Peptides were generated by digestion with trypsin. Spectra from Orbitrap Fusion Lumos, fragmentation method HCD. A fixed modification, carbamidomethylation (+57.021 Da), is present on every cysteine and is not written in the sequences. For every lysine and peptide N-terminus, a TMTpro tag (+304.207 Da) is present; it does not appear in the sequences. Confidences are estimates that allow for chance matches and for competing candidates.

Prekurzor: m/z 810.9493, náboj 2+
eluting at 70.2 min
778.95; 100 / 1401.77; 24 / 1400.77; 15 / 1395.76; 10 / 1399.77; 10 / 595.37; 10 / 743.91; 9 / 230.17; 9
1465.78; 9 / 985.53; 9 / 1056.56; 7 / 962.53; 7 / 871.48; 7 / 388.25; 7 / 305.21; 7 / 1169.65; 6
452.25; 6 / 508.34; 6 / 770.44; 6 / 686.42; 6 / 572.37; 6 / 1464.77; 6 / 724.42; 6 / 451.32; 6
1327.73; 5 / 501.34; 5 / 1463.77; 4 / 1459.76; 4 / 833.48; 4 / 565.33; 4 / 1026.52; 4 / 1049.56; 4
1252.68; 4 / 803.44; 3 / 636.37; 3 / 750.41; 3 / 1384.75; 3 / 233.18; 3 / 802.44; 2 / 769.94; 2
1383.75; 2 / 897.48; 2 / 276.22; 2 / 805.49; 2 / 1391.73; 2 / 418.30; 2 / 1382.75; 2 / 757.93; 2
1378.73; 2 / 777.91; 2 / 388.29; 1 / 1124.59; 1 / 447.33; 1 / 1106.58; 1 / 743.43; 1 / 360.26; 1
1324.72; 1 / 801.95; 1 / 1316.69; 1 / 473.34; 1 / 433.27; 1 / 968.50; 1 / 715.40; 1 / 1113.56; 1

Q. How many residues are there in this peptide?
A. Number of residues: 9.

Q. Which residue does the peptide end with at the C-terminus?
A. Residue: lysine (K).

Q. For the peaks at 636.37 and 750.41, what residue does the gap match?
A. The separation is 114.04, consistent with asparagine (N) at residue mass 114.04.

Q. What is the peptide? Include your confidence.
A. M(ox)LANFESGK, 0.99

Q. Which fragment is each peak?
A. {"intact tag": 305.21, "y1": 451.32, "b1": 452.25, "b2-CH4SO": 501.34, "y2": 508.34, "b2": 565.33, "b3-CH4SO": 572.37, "y3": 595.37, "b3": 636.37, "b4-CH4SO": 686.42, "y4": 724.42, "b4": 750.41, "p-CH4SO 2+": 778.95, "p-H2O 2+": 801.95, "p-NH3 2+": 802.44, "b5-CH4SO": 833.48, "y5": 871.48, "b5": 897.48, "b6-CH4SO": 962.53, "y6-NH3": 968.50, "y6": 985.53, "b6": 1026.52, "b7-CH4SO": 1049.56, "y7": 1056.56, "b8-CH4SO": 1106.58, "b7": 1113.56, "y8": 1169.65}

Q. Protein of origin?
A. Probable ATP-dependent RNA helicase DDX23 (DDX23, Q9BUQ8), residues 588 to 596.

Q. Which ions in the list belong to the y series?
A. y1, y2, y3, y4, y5, y6, y7 and y8.

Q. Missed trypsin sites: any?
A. No missed cleavages.

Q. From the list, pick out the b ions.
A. b1, b2, b3, b4, b5, b6 and b7.